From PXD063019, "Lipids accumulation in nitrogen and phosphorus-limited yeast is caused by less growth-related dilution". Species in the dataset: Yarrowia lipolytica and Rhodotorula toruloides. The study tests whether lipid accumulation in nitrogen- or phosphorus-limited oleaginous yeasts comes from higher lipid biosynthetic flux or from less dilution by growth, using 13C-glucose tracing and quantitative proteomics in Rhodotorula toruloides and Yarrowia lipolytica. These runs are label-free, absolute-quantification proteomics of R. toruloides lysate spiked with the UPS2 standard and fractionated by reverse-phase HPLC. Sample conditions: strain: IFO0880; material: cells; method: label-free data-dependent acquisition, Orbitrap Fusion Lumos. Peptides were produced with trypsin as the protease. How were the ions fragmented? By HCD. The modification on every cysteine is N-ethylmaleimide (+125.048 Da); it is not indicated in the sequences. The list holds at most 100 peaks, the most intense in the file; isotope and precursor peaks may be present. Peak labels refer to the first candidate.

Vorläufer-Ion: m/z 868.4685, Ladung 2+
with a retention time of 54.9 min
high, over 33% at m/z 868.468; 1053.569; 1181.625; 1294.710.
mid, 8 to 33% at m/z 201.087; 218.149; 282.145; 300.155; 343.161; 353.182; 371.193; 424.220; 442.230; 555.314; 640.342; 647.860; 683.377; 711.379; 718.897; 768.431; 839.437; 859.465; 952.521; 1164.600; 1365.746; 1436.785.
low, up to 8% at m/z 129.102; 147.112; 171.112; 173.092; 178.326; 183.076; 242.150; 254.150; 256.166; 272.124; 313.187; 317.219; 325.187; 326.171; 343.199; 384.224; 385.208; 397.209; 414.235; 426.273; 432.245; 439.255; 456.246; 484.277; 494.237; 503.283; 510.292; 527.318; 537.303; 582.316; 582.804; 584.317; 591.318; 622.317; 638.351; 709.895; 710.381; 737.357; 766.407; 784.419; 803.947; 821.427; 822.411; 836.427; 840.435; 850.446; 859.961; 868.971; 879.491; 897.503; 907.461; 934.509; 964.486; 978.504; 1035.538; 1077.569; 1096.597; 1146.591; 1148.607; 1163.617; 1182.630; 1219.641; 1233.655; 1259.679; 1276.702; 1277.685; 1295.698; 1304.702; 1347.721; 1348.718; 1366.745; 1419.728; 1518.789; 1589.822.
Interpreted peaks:
parent++: 868.468
y10: 1053.569
y11: 1181.625
y12: 1294.710
y13: 1365.746
parent-H2O++: 859.465
y9: 952.521
b5: 442.230
y11-NH3: 1164.600
y14++: 718.897
y7: 711.379
y8: 839.437
y14: 1436.785
y6: 640.342
b2: 201.087
b3: 300.155
b7: 683.377
b4: 371.193
b5-H2O: 424.220
b6: 555.314
y15++: 768.431
b4-H2O: 353.182
y12++: 647.860
y2: 218.149
b3-H2O: 282.145
y5: 503.283
y4-H2O: 414.235
b14: 1419.728
y11-H2O: 1163.617
y3: 317.219
b15: 1518.789
int. LQ: 242.150
parent-H2O++ 13C: 859.961
y8-NH3: 822.411
y4: 432.245
parent++ 13C: 868.971
a6: 527.318
y1: 147.112
b8: 784.419
b2-H2O: 183.076
b6-H2O: 537.303
int. ALQ: 313.187
b12: 1233.655
b8-H2O: 766.407
b16: 1589.822
y12-H2O: 1276.702
y14-NH3++: 710.381
a2: 173.092
y11++: 591.318
b13: 1304.702
a4: 343.199
y8-H2O: 821.427
int. AV: 171.112
b11: 1096.597
b9-H2O: 879.491
y13-NH3: 1348.718
y1-H2O: 129.102
y16++: 803.947
y14-H2O++: 709.895
y11-NH3++: 582.804
y12-NH3: 1277.685
b9: 897.503
y11-H2O++: 582.316
y11 13C: 1182.630
int. AAL: 256.166
y13 13C: 1366.745
y9-H2O: 934.509
y8 13C: 840.435
int. AALQ: 384.224
Ranked matches:
1. EAVAALQTLQAHADVAK | 99%
Elemental formula: C75H126N22O25
Calculated monoisotopic mass: 1734.9264 Da
Precursor mass error: -2.3 ppm
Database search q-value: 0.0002
Residues the ladder does not order: none